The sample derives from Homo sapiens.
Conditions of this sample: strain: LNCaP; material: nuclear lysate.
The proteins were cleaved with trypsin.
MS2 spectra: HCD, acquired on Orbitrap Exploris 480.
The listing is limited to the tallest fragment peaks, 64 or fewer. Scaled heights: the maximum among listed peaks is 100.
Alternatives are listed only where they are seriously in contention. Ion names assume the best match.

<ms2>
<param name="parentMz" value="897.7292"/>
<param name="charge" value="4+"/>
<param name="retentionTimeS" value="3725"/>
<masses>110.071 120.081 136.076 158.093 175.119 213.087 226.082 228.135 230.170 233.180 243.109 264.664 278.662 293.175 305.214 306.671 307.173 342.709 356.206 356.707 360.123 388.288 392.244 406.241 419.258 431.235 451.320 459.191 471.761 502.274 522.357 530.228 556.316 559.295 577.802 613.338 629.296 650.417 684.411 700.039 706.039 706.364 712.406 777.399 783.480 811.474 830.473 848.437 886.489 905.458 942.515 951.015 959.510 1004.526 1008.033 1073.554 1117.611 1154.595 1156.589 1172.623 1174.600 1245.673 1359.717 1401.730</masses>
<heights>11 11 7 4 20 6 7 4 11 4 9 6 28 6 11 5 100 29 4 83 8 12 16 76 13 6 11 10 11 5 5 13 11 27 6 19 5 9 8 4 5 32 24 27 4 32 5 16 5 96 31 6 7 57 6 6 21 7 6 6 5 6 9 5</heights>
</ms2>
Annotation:
y1 +R	175.12
y4 +AGQ	431.24
y5 +A	502.27
y6 +G	559.30
y7 +F	706.36
y8 +A	777.40
y9 +A	848.44
y10 +G	905.46
y11 +V	1004.53
y12 +L	1117.61
y13 +Q	1245.67
y14 +N	1359.72
y25(3+)	959.51
b1 +(+304.21)-N	419.26
b2 +H	556.32
b2(2+)	278.66
b3 +G	613.34
b3(2+)	307.17
b4 +V	712.41
b4(2+)	356.71
b5 +V	811.47
b5(2+)	406.24
b6 +M	942.52
b6(2+)	471.76
b8 +PD	1154.60
b8(2+)	577.80
b11(2+) +ANK(+304.21)	886.49
b12(2+) +E	951.02
b13(2+) +N	1008.03
b14(3+) +T	706.04
y1-NH3	158.09
a4	684.41
a5	783.48
internal-PD	213.09
internal-LN	228.14
internal-NQ	243.11
internal-PDANK(+304.21)	830.47
imm(H)	110.07
imm(F)	120.08
tag ion	305.21
Best match: (+304.21)-NHGVVMPDANK(+304.21)ENTLNQLVGAAFGAAGQR (0.99)
Modifications: a TMTpro tag on the N-terminus and a TMTpro tag on K11
Formula: C142[13C]14H253N43[15N]4O47S
Calculated mass: 3586.8924 Da
Precursor error: -1.3 ppm
Share of listed intensity explained: 81%
Bonds covered: 23 of 28
Species: Homo sapiens
Neutral mass: 3586.888 Da
Stretches of unproven order: P7-D8, A9-K11, A26-Q28